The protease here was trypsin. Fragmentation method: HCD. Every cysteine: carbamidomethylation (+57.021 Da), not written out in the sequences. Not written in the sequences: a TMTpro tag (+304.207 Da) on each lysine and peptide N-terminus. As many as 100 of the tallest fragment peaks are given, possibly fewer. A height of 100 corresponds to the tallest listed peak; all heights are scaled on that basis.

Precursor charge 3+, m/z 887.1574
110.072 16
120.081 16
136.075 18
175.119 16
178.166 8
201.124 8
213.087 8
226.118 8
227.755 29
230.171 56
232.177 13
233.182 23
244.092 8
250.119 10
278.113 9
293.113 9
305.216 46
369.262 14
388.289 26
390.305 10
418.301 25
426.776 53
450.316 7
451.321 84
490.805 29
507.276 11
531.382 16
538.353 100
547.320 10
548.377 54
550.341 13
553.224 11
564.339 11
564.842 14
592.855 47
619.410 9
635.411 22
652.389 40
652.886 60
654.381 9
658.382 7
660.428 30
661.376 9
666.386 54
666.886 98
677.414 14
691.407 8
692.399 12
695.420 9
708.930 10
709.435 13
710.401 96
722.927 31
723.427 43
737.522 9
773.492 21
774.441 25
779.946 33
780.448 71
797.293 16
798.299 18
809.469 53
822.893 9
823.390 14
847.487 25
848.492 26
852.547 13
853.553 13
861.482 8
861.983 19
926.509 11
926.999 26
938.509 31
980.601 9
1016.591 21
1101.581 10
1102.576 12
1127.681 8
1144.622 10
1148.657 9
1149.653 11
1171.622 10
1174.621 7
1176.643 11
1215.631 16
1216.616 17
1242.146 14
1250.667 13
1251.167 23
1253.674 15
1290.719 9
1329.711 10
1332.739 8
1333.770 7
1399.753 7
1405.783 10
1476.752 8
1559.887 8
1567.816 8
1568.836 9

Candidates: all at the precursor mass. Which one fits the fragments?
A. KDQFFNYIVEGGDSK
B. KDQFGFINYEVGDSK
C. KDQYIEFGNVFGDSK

KDQFGFINYEVGDSK, listed as B. Looking at matched b and y ions, we get 11 for A, 20 for B and 9 for C.

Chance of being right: 99%
Peak assignments: imm F (120.081); imm Y (136.075); intact tag (305.216); b1++ (369.262); b2++ (426.776); y1 (451.321); b3++ (490.805); y2 (538.353); b4++ (564.339); b4++ M+1 (564.842); b5++ (592.855); b6++ (666.386); y4-H2O (692.399); y4 (710.401); b7++ (722.927); b7++ M+1 (723.427); b1 (737.522); b8++ (779.946); y5 (809.469); b2 (852.547); b2 M+1 (853.553); b9++ (861.482); y6 (938.509); b3 (980.601); y7 (1101.581); y7 M+1 (1102.576); b4 (1127.681); y8 (1215.631)